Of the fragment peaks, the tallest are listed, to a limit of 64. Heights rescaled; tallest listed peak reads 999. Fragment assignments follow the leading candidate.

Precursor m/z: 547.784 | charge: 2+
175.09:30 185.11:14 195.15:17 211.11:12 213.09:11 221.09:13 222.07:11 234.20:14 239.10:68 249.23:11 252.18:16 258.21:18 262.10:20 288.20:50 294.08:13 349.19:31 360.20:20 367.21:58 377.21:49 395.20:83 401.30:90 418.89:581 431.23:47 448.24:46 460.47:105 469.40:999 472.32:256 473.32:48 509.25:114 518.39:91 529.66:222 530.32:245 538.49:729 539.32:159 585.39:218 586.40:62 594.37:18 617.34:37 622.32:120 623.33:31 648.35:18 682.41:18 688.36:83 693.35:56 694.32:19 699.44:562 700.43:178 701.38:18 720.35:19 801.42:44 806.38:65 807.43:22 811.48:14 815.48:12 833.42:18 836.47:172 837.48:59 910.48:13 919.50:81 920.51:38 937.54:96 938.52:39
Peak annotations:
mz,ion
349.19,y3
509.25,y4
360.20,y6^2+
175.09,b2
472.32,b5-17
538.49,p-18^2+
473.32,b5-17 isotope
Sequences that fit:
- SSSNIPC(+57.02)VPK(+6.02)	0.30
Precursor neutral mass: 1093.553 Da

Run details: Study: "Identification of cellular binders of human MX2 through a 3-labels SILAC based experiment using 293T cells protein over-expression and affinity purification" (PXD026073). Species: Homo sapiens. Experimental condition: strain: 293T; material: cell lysate; extract: streptavidin affinity purification. The protein sample was treated with trypsin for digestion. Acquisition was done on LTQ Orbitrap Velos. Fragment masses are of low resolution, good to about 0.5 m/z.